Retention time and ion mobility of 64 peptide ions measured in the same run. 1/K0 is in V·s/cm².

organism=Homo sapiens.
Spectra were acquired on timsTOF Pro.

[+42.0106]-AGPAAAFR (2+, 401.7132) RT 45.3 min; 1/K0 = 0.773
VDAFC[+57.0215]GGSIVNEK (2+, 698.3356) RT 45.6 min; 1/K0 = 0.998
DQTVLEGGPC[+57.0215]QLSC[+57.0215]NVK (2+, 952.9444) RT 52.5 min; 1/K0 = 1.137
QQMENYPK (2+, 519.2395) RT 19.3 min; 1/K0 = 0.879
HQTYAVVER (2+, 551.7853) RT 19.8 min; 1/K0 = 0.884
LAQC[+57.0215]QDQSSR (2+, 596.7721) RT 3.8 min; 1/K0 = 0.870
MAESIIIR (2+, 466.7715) RT 50.8 min; 1/K0 = 0.840
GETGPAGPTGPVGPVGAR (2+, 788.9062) RT 42.6 min; 1/K0 = 1.019
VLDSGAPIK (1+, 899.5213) RT 31.1 min; 1/K0 = 1.250
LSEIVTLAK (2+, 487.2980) RT 47.6 min; 1/K0 = 0.817
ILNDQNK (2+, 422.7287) RT 6.6 min; 1/K0 = 0.768
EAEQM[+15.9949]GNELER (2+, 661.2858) RT 19.9 min; 1/K0 = 0.936
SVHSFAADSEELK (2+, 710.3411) RT 32.9 min; 1/K0 = 0.992
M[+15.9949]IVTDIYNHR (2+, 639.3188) RT 36.2 min; 1/K0 = 0.953
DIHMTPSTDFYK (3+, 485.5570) RT 49.3 min; 1/K0 = 0.774
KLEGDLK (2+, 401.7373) RT 7.9 min; 1/K0 = 0.785
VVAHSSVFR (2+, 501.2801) RT 20.6 min; 1/K0 = 0.861
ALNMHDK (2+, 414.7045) RT 0.4 min; 1/K0 = 0.786
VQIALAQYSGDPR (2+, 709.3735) RT 50.7 min; 1/K0 = 0.986
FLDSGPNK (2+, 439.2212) RT 24.2 min; 1/K0 = 0.788
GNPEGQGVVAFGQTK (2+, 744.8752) RT 39.6 min; 1/K0 = 0.986
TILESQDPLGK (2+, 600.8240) RT 46.9 min; 1/K0 = 0.922
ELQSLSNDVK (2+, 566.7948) RT 33.9 min; 1/K0 = 0.908
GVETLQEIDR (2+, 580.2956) RT 47.6 min; 1/K0 = 0.914
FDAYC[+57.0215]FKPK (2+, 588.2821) RT 38.8 min; 1/K0 = 0.932
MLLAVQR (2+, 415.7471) RT 39.5 min; 1/K0 = 0.787
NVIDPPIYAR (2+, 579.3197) RT 50.3 min; 1/K0 = 0.893
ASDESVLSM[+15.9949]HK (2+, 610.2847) RT 19.4 min; 1/K0 = 0.932
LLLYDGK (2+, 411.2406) RT 43.3 min; 1/K0 = 0.791
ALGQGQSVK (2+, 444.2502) RT 12.6 min; 1/K0 = 0.804
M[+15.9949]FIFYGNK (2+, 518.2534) RT 48.5 min; 1/K0 = 0.860
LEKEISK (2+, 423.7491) RT 9.6 min; 1/K0 = 0.773
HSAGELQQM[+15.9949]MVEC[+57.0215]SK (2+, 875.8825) RT 31.3 min; 1/K0 = 1.091
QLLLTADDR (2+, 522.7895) RT 42.0 min; 1/K0 = 0.893
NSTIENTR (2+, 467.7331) RT 4.9 min; 1/K0 = 0.809
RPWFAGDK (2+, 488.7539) RT 26.4 min; 1/K0 = 0.827
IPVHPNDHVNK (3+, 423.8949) RT 16.9 min; 1/K0 = 0.761
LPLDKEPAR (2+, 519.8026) RT 24.5 min; 1/K0 = 0.879
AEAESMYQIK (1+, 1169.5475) RT 35.3 min; 1/K0 = 1.334
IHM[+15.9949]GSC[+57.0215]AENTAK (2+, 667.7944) RT 0.4 min; 1/K0 = 0.942
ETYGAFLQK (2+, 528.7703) RT 43.0 min; 1/K0 = 0.879
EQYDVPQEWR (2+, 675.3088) RT 47.2 min; 1/K0 = 0.954
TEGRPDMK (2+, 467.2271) RT 1.5 min; 1/K0 = 0.804
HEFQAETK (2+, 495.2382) RT 4.5 min; 1/K0 = 0.826
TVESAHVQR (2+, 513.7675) RT 4.0 min; 1/K0 = 0.864
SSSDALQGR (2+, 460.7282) RT 9.5 min; 1/K0 = 0.797
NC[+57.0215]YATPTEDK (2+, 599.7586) RT 20.4 min; 1/K0 = 0.902
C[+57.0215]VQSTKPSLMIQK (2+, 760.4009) RT 32.7 min; 1/K0 = 1.041
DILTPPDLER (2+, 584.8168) RT 60.8 min; 1/K0 = 0.902
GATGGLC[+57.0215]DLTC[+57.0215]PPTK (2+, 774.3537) RT 46.1 min; 1/K0 = 1.024
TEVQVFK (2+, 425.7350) RT 32.0 min; 1/K0 = 0.779
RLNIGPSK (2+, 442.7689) RT 17.0 min; 1/K0 = 0.804
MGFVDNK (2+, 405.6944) RT 27.1 min; 1/K0 = 0.780
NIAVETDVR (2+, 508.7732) RT 33.5 min; 1/K0 = 0.871
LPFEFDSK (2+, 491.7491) RT 55.6 min; 1/K0 = 0.829
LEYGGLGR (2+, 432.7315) RT 34.4 min; 1/K0 = 0.804
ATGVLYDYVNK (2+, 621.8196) RT 48.3 min; 1/K0 = 0.936
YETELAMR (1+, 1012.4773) RT 35.6 min; 1/K0 = 1.274
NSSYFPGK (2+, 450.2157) RT 27.1 min; 1/K0 = 0.783
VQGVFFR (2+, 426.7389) RT 43.9 min; 1/K0 = 0.793
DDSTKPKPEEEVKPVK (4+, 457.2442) RT 20.3 min; 1/K0 = 0.804
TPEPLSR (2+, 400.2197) RT 21.1 min; 1/K0 = 0.759
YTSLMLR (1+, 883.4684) RT 41.1 min; 1/K0 = 1.236
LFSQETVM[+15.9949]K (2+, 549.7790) RT 31.3 min; 1/K0 = 0.901